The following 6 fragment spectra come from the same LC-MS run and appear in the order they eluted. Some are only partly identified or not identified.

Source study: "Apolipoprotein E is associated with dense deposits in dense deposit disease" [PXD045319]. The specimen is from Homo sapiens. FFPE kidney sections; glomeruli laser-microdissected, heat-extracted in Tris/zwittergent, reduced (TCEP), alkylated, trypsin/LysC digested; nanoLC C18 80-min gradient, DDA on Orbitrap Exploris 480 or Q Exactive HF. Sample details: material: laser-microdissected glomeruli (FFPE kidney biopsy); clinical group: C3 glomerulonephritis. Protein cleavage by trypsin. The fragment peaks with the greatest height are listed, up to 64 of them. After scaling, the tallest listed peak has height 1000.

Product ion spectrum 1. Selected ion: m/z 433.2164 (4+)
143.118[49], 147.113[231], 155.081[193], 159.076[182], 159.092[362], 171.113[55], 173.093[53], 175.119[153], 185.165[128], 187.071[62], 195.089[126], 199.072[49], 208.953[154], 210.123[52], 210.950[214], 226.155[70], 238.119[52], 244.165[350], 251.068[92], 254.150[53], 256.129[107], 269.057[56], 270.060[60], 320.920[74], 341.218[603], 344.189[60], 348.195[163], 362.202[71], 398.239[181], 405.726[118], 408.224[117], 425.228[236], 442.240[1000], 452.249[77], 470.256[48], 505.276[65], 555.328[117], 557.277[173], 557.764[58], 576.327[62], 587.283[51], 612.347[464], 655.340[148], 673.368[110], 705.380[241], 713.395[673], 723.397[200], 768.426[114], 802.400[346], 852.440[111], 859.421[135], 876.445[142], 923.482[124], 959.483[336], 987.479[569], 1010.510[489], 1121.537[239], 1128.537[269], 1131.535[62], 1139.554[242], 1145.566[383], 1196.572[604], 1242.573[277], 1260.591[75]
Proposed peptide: RITC(+57.02)RN(+0.98)GQWSEPPK (good)
Calculated mass: 1728.8366 Da
Share of listed intensity explained: 29%
Bond coverage: 9 of 13
Fragment ions: 147.113 is y1; 159.092 is imm W; 171.113 is y3^2; 226.155 is y2-H2O; 244.165 is y2; 341.218 is y3; 344.189 is b5^2; 452.249 is y4-H2O; 470.256 is y4; 587.283 is b9^2; 802.400 is b6; 859.421 is b7; 959.483 is a8; 987.479 is b8; 1242.573 is b10-H2O; 1260.591 is b10

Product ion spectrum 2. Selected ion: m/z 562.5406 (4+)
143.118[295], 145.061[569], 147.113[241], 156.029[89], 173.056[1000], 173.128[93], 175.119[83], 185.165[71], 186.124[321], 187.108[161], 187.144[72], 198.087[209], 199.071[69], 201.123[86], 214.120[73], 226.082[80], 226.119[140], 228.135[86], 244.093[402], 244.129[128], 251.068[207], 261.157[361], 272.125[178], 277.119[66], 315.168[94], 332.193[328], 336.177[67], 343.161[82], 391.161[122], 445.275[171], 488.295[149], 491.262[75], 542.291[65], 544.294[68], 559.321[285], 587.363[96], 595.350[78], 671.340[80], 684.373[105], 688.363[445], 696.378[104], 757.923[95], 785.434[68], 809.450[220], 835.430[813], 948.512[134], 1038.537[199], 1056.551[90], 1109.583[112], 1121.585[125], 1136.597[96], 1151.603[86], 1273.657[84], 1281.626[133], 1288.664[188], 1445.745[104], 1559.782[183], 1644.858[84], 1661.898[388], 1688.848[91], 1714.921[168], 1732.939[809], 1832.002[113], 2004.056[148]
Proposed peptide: DGAGDVAFVK(+14.02)HSTIFENLANK (good)
Calculated mass: 2246.1331 Da
Share of listed intensity explained: 68%
Bond coverage: 16 of 20
Fragment ions: 145.061 is a2; 147.113 is y1; 173.056 is b2; 226.082 is b3-H2O; 228.135 is NL internal; 244.093 is b3; 244.129 is y2-NH3; 261.157 is y2; 272.125 is GDV internal; 277.119 is FE internal; 315.168 is y3-NH3; 332.193 is y3; 336.177 is y6-NH3^2; 343.161 is AGDV internal; 391.161 is FEN internal; 445.275 is y4; 542.291 is y5-NH3; 559.321 is y5; 671.340 is y6-NH3; 688.363 is y6; 757.923 is y13^2; 835.430 is y7; 948.512 is y8; 1136.597 is y10; 1273.657 is y11; 1281.626 is b13-H2O; 1559.782 is b15; 1644.858 is y14-NH3; 1661.898 is y14; 1688.848 is b16; 1714.921 is y15-H2O; 1732.939 is y15; 1832.002 is y16; 2004.056 is y18

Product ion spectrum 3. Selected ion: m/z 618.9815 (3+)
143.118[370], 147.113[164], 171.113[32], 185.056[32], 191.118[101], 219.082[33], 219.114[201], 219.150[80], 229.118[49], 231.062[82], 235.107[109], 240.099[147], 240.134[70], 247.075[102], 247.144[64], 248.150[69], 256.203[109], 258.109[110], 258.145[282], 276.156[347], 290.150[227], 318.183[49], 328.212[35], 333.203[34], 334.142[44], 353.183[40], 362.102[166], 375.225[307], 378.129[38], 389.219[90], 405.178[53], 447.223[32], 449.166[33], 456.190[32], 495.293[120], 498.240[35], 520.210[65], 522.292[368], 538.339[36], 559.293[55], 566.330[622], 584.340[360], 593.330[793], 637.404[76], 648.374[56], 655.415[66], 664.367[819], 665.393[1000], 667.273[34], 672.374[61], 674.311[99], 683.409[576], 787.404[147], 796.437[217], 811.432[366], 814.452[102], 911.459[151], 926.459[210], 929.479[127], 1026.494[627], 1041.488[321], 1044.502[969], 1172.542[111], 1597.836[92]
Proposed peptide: EQLK(+14.02)AVMDDFAAFVEK (good)
Calculated mass: 1853.9233 Da
Share of listed intensity explained: 92%
Bond coverage: 12 of 15
Fragment ions: 143.118 is AV-CO internal; 147.113 is y1; 171.113 is AV internal; 191.118 is FA-CO internal; 219.082 is MD-CO internal; 219.114 is FA internal; 219.150 is FV-CO internal; 229.118 is VE internal; 231.062 is DD internal; 240.099 is b2-H2O; 247.075 is MD internal; 247.144 is FV internal; 248.150 is b4-H2O^2; 256.203 is LK(+14.02) internal; 258.109 is b2; 258.145 is y2-H2O; 276.156 is y2; 290.150 is FAA internal; 318.183 is AFV internal; 333.203 is b6-H2O^2; 334.142 is DFA internal; 353.183 is b3-H2O; 362.102 is MDD internal; 375.225 is y3; 378.129 is DDF internal; 389.219 is AAFV internal; 405.178 is DFAA internal; 447.223 is AFVE internal; 449.166 is DDFA internal; 495.293 is b4-H2O; 522.292 is y4; 566.330 is b5-H2O; 584.340 is b5; 593.330 is y5; 655.415 is a6; 664.367 is y6; 665.393 is b6-H2O; 683.409 is b6; 796.437 is b7-H2O; 811.432 is y7; 814.452 is b7; 911.459 is b8-H2O; 926.459 is y8; 929.479 is b8; 1026.494 is b9-H2O; 1041.488 is y9; 1044.502 is b9; 1597.836 is y14

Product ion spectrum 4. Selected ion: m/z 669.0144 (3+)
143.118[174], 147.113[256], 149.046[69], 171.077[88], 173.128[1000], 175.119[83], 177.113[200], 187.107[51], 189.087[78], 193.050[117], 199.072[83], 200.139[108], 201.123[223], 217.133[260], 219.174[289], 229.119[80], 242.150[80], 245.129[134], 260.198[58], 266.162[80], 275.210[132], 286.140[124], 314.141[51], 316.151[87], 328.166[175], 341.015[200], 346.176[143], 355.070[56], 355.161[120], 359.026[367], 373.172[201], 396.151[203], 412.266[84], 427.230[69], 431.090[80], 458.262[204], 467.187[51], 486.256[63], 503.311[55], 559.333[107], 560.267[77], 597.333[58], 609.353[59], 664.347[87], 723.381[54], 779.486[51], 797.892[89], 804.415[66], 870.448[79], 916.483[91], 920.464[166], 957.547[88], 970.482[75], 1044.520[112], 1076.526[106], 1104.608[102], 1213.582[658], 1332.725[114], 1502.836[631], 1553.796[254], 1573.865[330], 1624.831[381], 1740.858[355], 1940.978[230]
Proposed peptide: ESNTAGIDIFSK(+14.02)FSAYIK (speculative)
Fragment ions: 147.113 is y1; 189.087 is a2; 199.072 is b2-H2O; 260.198 is y2; 609.353 is y10^2; 957.547 is y8; 1104.608 is y9; 1332.725 is y11; 1502.836 is y13; 1573.865 is y14

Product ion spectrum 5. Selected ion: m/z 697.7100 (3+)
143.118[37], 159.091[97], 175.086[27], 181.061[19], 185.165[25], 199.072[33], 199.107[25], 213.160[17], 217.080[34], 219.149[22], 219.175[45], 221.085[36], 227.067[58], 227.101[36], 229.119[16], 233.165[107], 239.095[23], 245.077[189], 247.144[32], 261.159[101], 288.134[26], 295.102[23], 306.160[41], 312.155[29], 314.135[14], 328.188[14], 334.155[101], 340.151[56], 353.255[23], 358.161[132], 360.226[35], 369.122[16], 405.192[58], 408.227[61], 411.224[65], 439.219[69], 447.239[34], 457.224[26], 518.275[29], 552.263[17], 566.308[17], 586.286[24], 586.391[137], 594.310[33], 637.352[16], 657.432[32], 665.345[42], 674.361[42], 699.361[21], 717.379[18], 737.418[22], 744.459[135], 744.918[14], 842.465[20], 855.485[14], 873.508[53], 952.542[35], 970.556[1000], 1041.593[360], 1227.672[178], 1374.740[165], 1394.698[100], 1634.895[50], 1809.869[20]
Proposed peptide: EDLVFIFWAPESAPLK(+14.02)SK (tentative); or EDLVFIFWAPESAPLKSK(+14.02) (tentative)
Fragment ions for the leading candidate: 159.091 is imm W; 185.165 is LV-CO internal; 199.107 is PE-CO internal; 213.160 is LV internal; 217.080 is a2; 219.149 is VF-CO internal; 227.067 is b2-H2O; 227.101 is PE internal; 229.119 is DL internal; 233.165 is FI-CO internal; 245.077 is b2; 247.144 is VF internal; 261.159 is FI internal; 306.160 is FW-CO internal; 314.135 is PES internal; 328.188 is DLV internal; 334.155 is FW internal; 340.151 is b3-H2O; 353.255 is PLK(+14.02) internal; 358.161 is b3; 360.226 is LVF internal; 405.192 is FWA internal; 408.227 is FIF internal; 439.219 is b4-H2O; 447.239 is IFW internal; 457.224 is b4; 518.275 is IFWA internal; 586.286 is b5-H2O; 586.391 is y5; 594.310 is FIFW internal; 657.432 is y6; 717.379 is b6; 744.459 is y7; 855.485 is y8-H2O; 873.508 is y8; 952.542 is y9-H2O; 970.556 is y9; 1041.593 is y10; 1227.672 is y11; 1374.740 is y12; 1634.895 is y14

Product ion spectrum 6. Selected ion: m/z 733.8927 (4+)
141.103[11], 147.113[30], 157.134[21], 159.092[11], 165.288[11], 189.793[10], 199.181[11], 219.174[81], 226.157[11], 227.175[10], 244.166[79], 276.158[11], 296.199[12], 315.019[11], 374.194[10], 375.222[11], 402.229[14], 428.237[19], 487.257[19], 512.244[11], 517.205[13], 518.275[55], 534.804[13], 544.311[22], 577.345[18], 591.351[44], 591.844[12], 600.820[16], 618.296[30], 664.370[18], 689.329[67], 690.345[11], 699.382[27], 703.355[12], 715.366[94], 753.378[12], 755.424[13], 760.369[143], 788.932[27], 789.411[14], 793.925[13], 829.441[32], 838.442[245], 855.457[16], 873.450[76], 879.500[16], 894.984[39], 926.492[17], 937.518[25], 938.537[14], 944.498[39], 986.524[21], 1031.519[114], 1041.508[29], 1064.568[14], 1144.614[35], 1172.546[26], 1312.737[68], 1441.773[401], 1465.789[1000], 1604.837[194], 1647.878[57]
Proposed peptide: K(+14.02)SGEKPLLGGSLMEYAILSAIAAMNEPK (tentative); or KSGEK(+14.02)PLLGGSLMEYAILSAIAAMNEPK (tentative); or KSGE(+14.02)KPLLGGSLMEYAILSAIAAMNEPK (speculative)
Fragment ions for the leading candidate: 147.113 is y1; 199.181 is LL-CO internal; 226.157 is y2-H2O; 227.175 is LL internal; 244.166 is y2; 487.257 is y4; 534.804 is b11^2; 544.311 is b5; 591.351 is b12^2; 618.296 is y5; 689.329 is y6; 760.369 is y7; 793.925 is b15-H2O^2; 829.441 is b16-H2O^2; 838.442 is b16^2; 873.450 is y8; 894.984 is b17^2; 926.492 is y9-H2O; 944.498 is y9; 986.524 is b19-NH3^2; 1031.519 is y10; 1144.614 is y11; 1312.737 is b13; 1441.773 is b14; 1604.837 is b15